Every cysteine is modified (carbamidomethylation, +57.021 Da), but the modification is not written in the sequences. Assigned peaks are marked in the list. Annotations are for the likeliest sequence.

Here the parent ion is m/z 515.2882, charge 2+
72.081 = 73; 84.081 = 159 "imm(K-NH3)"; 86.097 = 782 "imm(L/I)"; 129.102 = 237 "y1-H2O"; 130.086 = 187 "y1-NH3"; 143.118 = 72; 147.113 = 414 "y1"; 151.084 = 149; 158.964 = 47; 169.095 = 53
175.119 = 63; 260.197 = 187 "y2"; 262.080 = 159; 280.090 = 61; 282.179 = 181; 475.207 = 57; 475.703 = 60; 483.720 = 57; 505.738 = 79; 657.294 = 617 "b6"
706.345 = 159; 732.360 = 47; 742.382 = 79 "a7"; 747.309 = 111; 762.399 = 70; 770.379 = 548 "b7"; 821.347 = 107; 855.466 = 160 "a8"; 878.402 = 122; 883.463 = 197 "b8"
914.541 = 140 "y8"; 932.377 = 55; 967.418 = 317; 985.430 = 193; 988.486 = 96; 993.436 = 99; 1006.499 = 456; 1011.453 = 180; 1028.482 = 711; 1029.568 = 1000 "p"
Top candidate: DRANAEIIK (prob. 0.99)
Molecular formula: C43H76N14O15
Precursor error: +0.4 ppm
Intensity explained: 55%
Backbone bonds with an ion: 4 of 8
Protein: histidine kinase (NVIE_026350, A0A060HK76)
Residues: 518-526
Species: Nitrososphaera viennensis
Precursor neutral mass: 1028.562 Da

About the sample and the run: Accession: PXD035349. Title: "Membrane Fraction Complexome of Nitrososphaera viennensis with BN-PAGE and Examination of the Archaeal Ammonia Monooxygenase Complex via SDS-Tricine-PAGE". Sample from Nitrososphaera viennensis EN76. The digestion used trypsin. The data come from Q Exactive HF. These are deconvoluted peaks, so an ion of higher charge, the precursor included, can appear at its 1+ m/z.